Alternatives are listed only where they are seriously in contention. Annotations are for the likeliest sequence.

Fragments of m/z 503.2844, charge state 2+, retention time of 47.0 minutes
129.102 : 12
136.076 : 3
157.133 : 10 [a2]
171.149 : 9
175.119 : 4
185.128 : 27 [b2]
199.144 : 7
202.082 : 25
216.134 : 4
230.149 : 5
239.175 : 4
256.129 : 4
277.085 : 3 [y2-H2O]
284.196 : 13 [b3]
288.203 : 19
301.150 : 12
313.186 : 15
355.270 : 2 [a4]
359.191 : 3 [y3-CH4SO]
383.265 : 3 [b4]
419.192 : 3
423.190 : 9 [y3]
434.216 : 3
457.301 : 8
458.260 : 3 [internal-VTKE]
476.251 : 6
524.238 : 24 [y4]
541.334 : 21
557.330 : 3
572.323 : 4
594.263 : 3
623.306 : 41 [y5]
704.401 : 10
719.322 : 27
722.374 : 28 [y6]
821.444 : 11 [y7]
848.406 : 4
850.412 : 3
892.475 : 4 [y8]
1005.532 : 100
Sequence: LAVVVTKEM(ox)
Estimated confidence: confident
Modifications: oxidation on M9
Elemental formula: C44H80N10O14S
Monoisotopic mass: 1004.5576 Da
Mass error: -3.3 ppm
Bond coverage: 6 of 8
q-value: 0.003
Source protein: WD repeat- and FYVE domain-containing protein 4 (WDFY4, Q6ZS81)
Species: Homo sapiens
Observed mass: 1004.554 Da

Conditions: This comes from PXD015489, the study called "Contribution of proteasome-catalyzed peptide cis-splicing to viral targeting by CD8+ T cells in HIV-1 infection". Species of origin: Homo sapiens. Experimental condition: strain: CD4.221 HLA-C*03:03 transfectant; material: B cell line cells; treatment: HIV-1 NL4-3 infection; extract: HLA class I-bound peptides (W6/32 immunoprecipitation). These are peptides measured without any protease digest. The mass spectrometer was Orbitrap Fusion Lumos.